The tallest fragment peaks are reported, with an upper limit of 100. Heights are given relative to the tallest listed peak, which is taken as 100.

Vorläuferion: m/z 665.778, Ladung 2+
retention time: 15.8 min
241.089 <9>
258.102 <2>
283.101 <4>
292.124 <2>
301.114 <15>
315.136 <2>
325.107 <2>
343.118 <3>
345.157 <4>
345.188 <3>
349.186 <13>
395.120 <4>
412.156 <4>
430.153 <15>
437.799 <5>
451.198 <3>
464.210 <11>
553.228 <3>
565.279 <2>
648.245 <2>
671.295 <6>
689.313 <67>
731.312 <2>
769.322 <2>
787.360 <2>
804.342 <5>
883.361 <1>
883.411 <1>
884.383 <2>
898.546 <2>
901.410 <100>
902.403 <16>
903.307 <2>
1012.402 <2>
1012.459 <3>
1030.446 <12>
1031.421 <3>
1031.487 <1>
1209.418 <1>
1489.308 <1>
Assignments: 283.101 b3-H2O, 301.114 b3, 349.186 y3, 430.153 b4, 451.198 y8²⁺, 464.210 y4, 553.228 int(PDPQD), 689.313 y6, 804.342 y7, 884.383 y8-NH3, 901.410 y8, 1030.446 y9
Suggested sequence: DGQEPDPQDSSR
Confidence: firm
Mods: none
Chemical formula: C51H79N17O25
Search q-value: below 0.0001
Stretches of unproven order: D1-Q3, P7-Q8, S10-R12

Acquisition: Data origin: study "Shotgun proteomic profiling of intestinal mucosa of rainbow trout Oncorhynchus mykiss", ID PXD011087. The analysed material came from Oncorhynchus mykiss. The sample: material: posterior intestinal mucosa; treatment: Yersinia ruckeri biotype 2 (A7959-11) bath exposure; time: 3 days post exposure; extract: FASP tryptic digest. Peptides were produced with trypsin as the protease. Acquired on TripleTOF 5600.